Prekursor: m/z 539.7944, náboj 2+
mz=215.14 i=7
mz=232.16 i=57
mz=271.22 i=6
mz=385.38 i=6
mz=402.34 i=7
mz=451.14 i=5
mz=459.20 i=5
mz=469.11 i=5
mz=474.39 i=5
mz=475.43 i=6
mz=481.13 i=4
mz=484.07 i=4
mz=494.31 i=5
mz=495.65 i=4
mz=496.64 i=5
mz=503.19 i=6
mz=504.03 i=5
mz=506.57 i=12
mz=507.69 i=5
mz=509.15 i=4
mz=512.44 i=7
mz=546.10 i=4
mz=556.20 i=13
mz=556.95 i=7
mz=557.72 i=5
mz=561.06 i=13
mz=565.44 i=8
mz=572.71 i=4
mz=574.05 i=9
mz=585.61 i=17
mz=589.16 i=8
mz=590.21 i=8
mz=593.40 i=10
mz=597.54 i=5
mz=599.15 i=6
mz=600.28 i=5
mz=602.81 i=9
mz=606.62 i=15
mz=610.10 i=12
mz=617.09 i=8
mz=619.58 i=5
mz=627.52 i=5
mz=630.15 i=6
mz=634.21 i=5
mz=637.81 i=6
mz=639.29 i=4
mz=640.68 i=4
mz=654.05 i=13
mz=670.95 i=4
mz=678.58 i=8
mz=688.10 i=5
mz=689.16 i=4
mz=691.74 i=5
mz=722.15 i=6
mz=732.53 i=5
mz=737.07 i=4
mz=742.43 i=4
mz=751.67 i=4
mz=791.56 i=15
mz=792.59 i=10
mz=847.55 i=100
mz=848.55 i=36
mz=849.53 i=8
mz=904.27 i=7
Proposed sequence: MRLLAFDGR - very high
Modified residues: none | Protein's organism: Haloferax volcanii | Measured neutral mass: 1077.574 Da | Order taken from the database: M1-R2, G8-R9
Ions assigned: 232.16 -> y2 | 494.31 -> y4 | 565.44 -> y5 | 678.58 -> y6 | 791.56 -> y7 | 585.61 -> b5 | 732.53 -> b6 | 847.55 -> b7 | 271.22 -> b2-17 | 792.59 -> y7 13C | 848.55 -> b7 13C

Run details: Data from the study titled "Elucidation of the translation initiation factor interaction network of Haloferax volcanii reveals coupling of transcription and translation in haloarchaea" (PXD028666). Sample from Haloferax volcanii. Nickel-chelating Sepharose affinity eluates dialyzed, trypsin digested, C18 desalted; nanoLC on 50 cm C18 column, Orbitrap Velos Pro, data-dependent CID or HCD MS/MS; Proteome Discoverer SEQUEST search. Sample conditions: material: cytoplasmic extract, nickel affinity eluate; extract: His6-tag co-affinity isolation, tryptic digest. The protease used was trypsin. Fragmentation was carried out by CID, with LTQ Orbitrap Velos as the instrument. The fragment scans are low resolution (about ±0.5 m/z).